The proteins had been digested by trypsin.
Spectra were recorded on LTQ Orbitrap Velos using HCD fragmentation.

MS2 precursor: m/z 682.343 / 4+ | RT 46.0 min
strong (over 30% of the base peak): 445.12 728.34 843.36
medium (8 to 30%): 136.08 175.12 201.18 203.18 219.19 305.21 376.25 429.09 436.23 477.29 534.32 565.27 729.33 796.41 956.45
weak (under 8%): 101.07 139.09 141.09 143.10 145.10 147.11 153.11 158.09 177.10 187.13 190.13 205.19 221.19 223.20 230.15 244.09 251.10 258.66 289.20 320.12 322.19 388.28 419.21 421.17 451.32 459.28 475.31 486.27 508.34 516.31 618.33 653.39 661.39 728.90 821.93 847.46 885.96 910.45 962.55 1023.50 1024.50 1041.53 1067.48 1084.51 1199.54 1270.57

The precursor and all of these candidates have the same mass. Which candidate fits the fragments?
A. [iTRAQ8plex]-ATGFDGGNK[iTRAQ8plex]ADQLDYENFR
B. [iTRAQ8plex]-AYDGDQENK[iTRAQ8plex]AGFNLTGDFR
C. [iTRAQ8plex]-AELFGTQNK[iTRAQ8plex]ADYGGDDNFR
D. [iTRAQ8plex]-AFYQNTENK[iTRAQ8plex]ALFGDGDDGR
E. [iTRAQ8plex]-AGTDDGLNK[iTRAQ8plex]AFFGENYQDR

Option A: [iTRAQ8plex]-ATGFDGGNK[iTRAQ8plex]ADQLDYENFR.

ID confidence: 99%
Annotated peaks: [(728.34, "y5"), (843.36, "y6"), (376.25, "b1"), (534.32, "b3"), (305.21, "intact tag"), (175.12, "y1"), (436.23, "y3"), (565.27, "y4"), (729.33, "y5 M+1"), (136.08, "immonium Y"), (956.45, "y7"), (796.41, "b5"), (477.29, "b2"), (516.31, "b3-H2O"), (1084.51, "y8"), (459.28, "b2-H2O"), (728.90, "b9^2+"), (1067.48, "y8-NH3"), (821.93, "b11^2+"), (1024.50, "b8"), (244.09, "int DQ"), (419.21, "y3-NH3"), (322.19, "y2"), (910.45, "b7"), (158.09, "y1-NH3"), (1199.54, "y9"), (320.12, "int GFD"), (661.39, "int GGNK[iTRAQ8plex]"), (421.17, "int TGFD"), (1023.50, "y15^2+"), (1270.57, "y10"), (101.07, "immonium Q"), (885.96, "b12^2+")]